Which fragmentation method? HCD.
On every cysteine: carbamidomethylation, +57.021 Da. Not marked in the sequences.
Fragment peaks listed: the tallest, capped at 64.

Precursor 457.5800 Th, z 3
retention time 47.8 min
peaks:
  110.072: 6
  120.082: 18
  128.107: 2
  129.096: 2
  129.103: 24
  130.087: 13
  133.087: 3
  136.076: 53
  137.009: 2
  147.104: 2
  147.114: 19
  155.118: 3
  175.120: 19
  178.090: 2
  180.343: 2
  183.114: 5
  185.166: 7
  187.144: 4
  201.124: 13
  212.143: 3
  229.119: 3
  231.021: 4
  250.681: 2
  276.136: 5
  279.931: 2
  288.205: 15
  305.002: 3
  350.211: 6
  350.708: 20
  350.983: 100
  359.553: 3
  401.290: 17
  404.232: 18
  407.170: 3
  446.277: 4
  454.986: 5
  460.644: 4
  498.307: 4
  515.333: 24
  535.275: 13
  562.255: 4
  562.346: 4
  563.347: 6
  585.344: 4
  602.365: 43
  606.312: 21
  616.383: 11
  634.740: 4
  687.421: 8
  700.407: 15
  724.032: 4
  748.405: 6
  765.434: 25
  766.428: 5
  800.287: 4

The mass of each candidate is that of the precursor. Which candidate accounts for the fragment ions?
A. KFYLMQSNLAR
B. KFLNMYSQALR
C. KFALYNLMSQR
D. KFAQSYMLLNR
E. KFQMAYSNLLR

E fits best.

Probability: 0.99
What each peak is:
175.120: y(1)
288.205: y(2)
401.290: y(3)
515.333: y(4)
602.365: y(5)
765.434: y(6)
404.232: b(3)
535.275: b(4)
606.312: b(5)
498.307: y(4)-NH3
585.344: y(5)-NH3
748.405: y(6)-NH3
276.136: int. FQ
120.082: immonium F
136.076: immonium Y